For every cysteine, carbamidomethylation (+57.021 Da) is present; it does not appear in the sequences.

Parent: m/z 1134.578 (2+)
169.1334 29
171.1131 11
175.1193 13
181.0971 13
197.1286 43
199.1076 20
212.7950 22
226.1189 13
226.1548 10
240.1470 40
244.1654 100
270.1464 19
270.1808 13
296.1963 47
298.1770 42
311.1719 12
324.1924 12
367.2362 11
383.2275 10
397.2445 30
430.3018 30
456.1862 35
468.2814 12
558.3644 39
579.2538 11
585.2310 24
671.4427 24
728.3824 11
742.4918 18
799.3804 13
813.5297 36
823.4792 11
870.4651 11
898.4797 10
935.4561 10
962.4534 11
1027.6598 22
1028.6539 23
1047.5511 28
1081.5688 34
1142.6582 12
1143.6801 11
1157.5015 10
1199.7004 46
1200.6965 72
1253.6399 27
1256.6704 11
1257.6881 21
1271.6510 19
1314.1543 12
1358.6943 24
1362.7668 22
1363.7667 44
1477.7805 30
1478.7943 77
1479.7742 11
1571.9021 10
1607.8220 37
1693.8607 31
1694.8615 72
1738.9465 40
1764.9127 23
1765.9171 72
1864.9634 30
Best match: (carb)-M(ox)TLVASEDYGDTLAAIQGLLK (very high)
Chemical formula: C98H162N24O35S
Protein's organism: Homo sapiens
Labelled peaks:
169.1334 29 ?
171.1131 11 ?
175.1193 13 ?
181.0971 13 ?
197.1286 43 ?
199.1076 20 ?
212.7950 22 ?
226.1189 13 ?
226.1548 10 ?
240.1470 40 ?
244.1654 100 ?
270.1464 19 ?
270.1808 13 ?
296.1963 47 ?
298.1770 42 ?
311.1719 12 ?
324.1924 12 ?
367.2362 11 ?
383.2275 10 ?
397.2445 30 ?
430.3018 30 y4
456.1862 35 ?
468.2814 12 ?
558.3644 39 y5
579.2538 11 ?
585.2310 24 ?
671.4427 24 y6
728.3824 11 ?
742.4918 18 y7
799.3804 13 ?
813.5297 36 y8
823.4792 11 ?
870.4651 11 ?
898.4797 10 ?
935.4561 10 ?
962.4534 11 ?
1027.6598 22 y10
1028.6539 23 y10 isotope
1047.5511 28 ?
1081.5688 34 ?
1142.6582 12 y11
1143.6801 11 ?
1157.5015 10 ?
1199.7004 46 y12
1200.6965 72 ?
1253.6399 27 ?
1256.6704 11 ?
1257.6881 21 ?
1271.6510 19 ?
1314.1543 12 ?
1358.6943 24 ?
1362.7668 22 y13
1363.7667 44 ?
1477.7805 30 y14
1478.7943 77 ?
1479.7742 11 ?
1571.9021 10 ?
1607.8220 37 ?
1693.8607 31 y16
1694.8615 72 ?
1738.9465 40 ?
1764.9127 23 y17
1765.9171 72 ?
1864.9634 30 ?

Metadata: Origin (species): Homo sapiens. Experimental condition: material: lung tissue; clinical group: lung adenocarcinoma tumor; method: nanoLC-MS/MS, Q Exactive Plus, data-dependent, label-free. The peptides come from proteins digested with trypsin. The peptide ions were fragmented by HCD.